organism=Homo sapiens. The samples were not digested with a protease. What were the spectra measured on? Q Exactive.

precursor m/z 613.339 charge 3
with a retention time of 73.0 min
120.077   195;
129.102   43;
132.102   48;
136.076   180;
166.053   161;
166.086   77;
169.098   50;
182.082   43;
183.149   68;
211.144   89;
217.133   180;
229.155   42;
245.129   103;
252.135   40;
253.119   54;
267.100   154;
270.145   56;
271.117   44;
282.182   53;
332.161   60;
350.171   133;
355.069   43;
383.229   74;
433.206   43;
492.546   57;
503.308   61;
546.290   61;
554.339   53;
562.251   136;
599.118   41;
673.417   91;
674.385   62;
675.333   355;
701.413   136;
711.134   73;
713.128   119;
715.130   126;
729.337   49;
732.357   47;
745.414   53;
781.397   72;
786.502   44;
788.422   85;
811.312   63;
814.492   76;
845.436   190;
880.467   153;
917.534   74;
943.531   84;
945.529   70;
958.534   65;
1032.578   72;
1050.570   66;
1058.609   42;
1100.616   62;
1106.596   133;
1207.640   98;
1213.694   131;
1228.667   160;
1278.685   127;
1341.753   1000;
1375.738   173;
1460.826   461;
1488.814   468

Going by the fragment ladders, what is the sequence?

Precursor m/z 613.339, charge 3+, neutral mass 1836.995 Da.

y series, C-terminal residue first, counted from water plus a proton (19.018):
y2 253.119: +234.101 = a mass that would fit A + Y, or F + S, or H + P
y3 350.171: +97.052 = P
y? 781.397: +431.226 = a gap that this step does not resolve
y? 880.467: +99.070 = V
y? 1050.570: +170.103 = a mass that would fit A + V, or G + L/I
From: last y ion; to: whole peptide (MH+); difference: 787.43 = a gap that this step does not resolve

Take a proton (1.007) as the start and read the b series from the N-terminus:
b2 211.144: +210.137 = a mass that would fit L/I + P
b3 282.182: +71.038 = A
b4 383.229: +101.047 = T
b5 546.290: +163.061 = Y
b6 675.333: +129.043 = E
b7 788.422: +113.089 = L/I
b8 845.436: +57.014 = G
b9 958.534: +113.098 = L/I
b11 1213.694: +255.160 = a mass that would fit R + V
b12 1341.753: +128.059 = Q
b13 1488.814: +147.061 = F
Subtracting water and the last b ion from MH+: 331.18 = a gap that this step does not resolve

Across the two ladders, b 1213.694 to the complement of y 781.397: 156.08 = R

Partial sequence: [210.137]ATYELGLVRQFP[234.101]. L stands for leucine or isoleucine, which have the same mass.

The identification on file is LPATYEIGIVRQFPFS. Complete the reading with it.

LP accounts for the 210.137 gap (calc. 210.137).
FS accounts for the 234.101 gap (calc. 234.100).
Peptide mass: 1836.977 Da (calculated).

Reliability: 99%
Labelled peaks:
253.12 y2
350.17 y3
781.40 y6
880.47 y7
1050.57 y9
211.14 b2
282.18 b3
383.23 b4
546.29 b5
675.33 b6
788.42 b7
845.44 b8
958.53 b9
1213.69 b11
1341.75 b12
1488.81 b13
332.16 y3-H2O
183.15 a2
1460.83 a13
169.10 int(PA)
217.13 int(FP-CO)
245.13 int(FP)
252.14 int(PAT-H2O)
270.15 int(PAT)
433.21 int(PATY)
562.25 int(PATYE)
136.08 imm. Y